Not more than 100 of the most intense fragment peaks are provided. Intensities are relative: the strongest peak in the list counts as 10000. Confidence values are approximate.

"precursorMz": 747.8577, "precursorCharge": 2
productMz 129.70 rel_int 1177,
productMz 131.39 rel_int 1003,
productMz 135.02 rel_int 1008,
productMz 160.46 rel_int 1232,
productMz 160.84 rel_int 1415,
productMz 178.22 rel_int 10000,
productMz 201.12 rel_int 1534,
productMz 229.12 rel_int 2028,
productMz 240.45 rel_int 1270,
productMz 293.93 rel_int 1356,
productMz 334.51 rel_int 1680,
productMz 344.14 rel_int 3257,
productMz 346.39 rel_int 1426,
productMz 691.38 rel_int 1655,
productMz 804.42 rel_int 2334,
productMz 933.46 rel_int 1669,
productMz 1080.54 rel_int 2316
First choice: DLDAFENETAK[GG]K (confidence 75%); DLDAFENETAKK[GG] (confidence 10%)
Source protein: Chromodomain-helicase-DNA-binding protein 1-like (CHD1L, Q86WJ1); Location: 297-308; Measured neutral mass: 1493.701 Da
Peak identities, assuming the first:
a2	201.12
b2	229.12
b3	344.14
y6	804.42
y7	933.46
y8	1080.54

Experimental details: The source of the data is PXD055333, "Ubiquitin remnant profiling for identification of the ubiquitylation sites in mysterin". Derived from Homo sapiens. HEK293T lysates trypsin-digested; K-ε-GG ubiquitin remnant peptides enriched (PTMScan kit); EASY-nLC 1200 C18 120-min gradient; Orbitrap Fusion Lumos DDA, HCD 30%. Recorded for this sample: strain: HEK293T; material: cells; genotype: mysterin ATPase mutant (K2426A/K2775A) overexpression; extract: K-ε-GG ubiquitin remnant peptide enrichment. The proteins underwent trypsin digestion. Setup: Orbitrap Fusion Lumos, HCD.